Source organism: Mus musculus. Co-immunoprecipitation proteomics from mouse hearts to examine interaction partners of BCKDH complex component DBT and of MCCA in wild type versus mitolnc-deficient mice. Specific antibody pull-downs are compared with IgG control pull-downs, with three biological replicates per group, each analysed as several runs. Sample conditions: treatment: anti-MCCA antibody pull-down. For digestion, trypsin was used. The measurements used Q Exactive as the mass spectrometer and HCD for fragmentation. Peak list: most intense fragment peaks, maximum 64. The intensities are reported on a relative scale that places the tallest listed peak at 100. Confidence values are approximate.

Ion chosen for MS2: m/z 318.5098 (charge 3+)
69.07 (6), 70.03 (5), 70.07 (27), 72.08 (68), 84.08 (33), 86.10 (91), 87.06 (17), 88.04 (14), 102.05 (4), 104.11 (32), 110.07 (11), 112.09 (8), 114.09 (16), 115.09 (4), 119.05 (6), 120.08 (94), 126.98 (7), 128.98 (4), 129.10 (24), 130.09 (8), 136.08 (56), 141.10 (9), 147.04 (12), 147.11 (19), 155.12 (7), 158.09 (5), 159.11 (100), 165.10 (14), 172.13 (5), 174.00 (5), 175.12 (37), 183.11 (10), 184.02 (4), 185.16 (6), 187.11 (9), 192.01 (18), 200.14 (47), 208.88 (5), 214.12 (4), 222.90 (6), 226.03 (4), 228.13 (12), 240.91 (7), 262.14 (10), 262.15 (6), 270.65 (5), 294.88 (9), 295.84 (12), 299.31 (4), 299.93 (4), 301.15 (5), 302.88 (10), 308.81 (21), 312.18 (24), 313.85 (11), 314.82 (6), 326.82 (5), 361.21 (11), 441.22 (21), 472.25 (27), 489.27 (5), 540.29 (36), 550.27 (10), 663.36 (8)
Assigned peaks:
immonium V: 72.08
immonium L/I: 86.10
immonium N: 87.06
immonium E: 102.05
immonium H: 110.07
immonium R-NH3: 112.09
y1-NH3: 158.09
a2: 159.11
y1: 175.12
b2: 187.11
y4-NH3++: 262.14
y4++: 270.65
b3: 301.15
y2: 312.18
y3: 441.22
y4: 540.29
Call: SVNIVEHR (99%)
Mods: none; Formula: C40H68N14O13; Calculated mass: 952.5090 Da; Precursor error: -1.5 ppm; Bonds covered: 6 of 7; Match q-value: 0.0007; Protein: Transcription elongation factor, mitochondrial (Tefm, Q5SSK3); Location: 99-106; Species: Mus musculus; Precursor neutral mass: 952.508 Da; Order not fixed by the main ion series: S1-V2